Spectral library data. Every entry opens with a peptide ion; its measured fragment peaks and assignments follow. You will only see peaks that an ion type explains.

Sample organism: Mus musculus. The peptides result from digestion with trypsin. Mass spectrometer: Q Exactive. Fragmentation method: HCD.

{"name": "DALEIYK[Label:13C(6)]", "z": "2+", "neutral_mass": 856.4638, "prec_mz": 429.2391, "mass_to_charge": [84.045, 86.097, 88.040, 102.055, 135.122, 136.075, 136.106, 153.133, 157.133, 159.076, 169.061, 185.128, 187.071, 215.138, 243.134, 249.158, 277.154, 282.144, 298.186, 300.155, 316.195, 356.217, 540.310, 558.322, 671.404], "height": [3, 100, 13, 3, 13, 13, 7, 21, 9, 80, 1, 6, 35, 9, 23, 4, 1, 1, 5, 6, 32, 9, 8, 22, 21], "assignment": ["immonium E-H2O", "immonium L/I", "a1", "immonium E", "y1-H2O", "immonium Y", "y1-NH3", "y1", "internal AL-CO", "a2", "b2-H2O", "internal AL", "b2", "internal LE-CO", "internal LE", "internal IY-CO", "internal IY", "b3-H2O", "y2-H2O", "b3", "y2", "internal LEI", "y4-H2O", "y4", "y5"]}
Match confidence: 0.90

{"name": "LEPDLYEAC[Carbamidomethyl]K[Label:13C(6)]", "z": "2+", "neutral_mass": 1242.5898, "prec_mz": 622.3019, "mass_to_charge": [86.097, 102.055, 135.122, 136.075, 153.133, 215.139, 243.134, 313.163, 326.171, 384.200, 492.230, 495.231, 501.238, 513.244, 618.274, 676.304, 689.308, 789.390, 904.415, 1001.469], "height": [95, 14, 4, 14, 13, 100, 46, 19, 26, 27, 3, 3, 75, 21, 4, 40, 4, 42, 42, 64], "assignment": ["immonium L/I", "immonium E", "y1-H2O", "immonium Y", "y1", "a2", "b2", "y2", "internal PDL", "y3", "y8-H2O^2+", "y4-H2O", "y8^2+", "y4", "internal PDLYE", "y5", "internal PDLYEA", "y6", "y7", "y8"]}
Match confidence: 0.99

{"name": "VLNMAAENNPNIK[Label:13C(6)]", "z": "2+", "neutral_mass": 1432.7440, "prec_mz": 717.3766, "mass_to_charge": [153.133, 185.164, 212.102, 213.159, 218.096, 228.134, 246.091, 266.216, 317.126, 325.185, 327.202, 430.211, 460.285, 477.311, 591.353, 705.398, 834.436, 905.477, 976.506, 1107.543, 1221.586], "height": [20, 78, 21, 56, 25, 23, 28, 6, 22, 7, 100, 9, 8, 69, 8, 24, 40, 94, 84, 29, 30], "assignment": ["y1", "a2", "internal NP", "b2", "internal NM-CO", "internal LN", "internal NM", "y2", "internal NMA", "internal PNI", "b3", "internal LNMA", "y4-NH3", "y4", "y5", "y6", "y7", "y8", "y9", "y10", "y11"]}
Match confidence: 0.99